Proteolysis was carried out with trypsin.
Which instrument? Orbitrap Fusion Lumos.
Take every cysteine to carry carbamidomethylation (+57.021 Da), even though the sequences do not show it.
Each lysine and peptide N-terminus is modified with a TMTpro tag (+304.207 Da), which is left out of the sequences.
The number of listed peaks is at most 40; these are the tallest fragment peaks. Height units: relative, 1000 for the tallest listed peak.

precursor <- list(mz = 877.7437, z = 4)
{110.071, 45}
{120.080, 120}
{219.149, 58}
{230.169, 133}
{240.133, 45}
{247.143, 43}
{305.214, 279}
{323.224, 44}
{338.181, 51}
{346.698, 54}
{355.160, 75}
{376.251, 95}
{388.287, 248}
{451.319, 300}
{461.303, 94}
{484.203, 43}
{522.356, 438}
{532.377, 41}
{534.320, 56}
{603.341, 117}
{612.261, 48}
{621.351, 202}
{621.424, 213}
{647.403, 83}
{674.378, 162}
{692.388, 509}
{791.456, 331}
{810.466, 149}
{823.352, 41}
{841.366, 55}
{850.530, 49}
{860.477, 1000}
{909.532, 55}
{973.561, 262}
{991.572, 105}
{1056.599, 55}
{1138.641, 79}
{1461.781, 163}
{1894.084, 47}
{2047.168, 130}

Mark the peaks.
451.319 (y1 +K), 522.356 (y2 +A), 621.424 (y3 +V), 850.530 (y5 +TQ), 1461.781 (y11), 1894.084 (y12 +K), 376.251 (b1 +A), 534.320 (b3 +TG), 621.351 (b4 +S), 692.388 (b5 +A), 791.456 (b6 +V), 991.572 (b8 +SI), 1138.641 (b9 +F), 2047.168 (b14), 603.341 (b4-H2O), 674.378 (b5-H2O), 860.477 (b7-H2O), 973.561 (b8-H2O), 219.149 (FV-CO internal), 247.143 (FV internal), 355.160 (PGAE internal), 484.203 (PGAEE internal), 532.377 (VK internal), 612.261 (PGAEEQ internal), 647.403 (DVK internal), 810.466 (YDVK internal), 120.080 (F immonium), 305.214 (cleaved tag)

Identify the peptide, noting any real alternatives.
#1 ATGSAVSIFVYDVKPGAEEQTQVAK (prob. 99%)

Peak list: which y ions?
y1, y2, y3, y5, y11 and y12.

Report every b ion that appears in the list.
b1, b3, b4, b5, b6, b8, b9 and b14.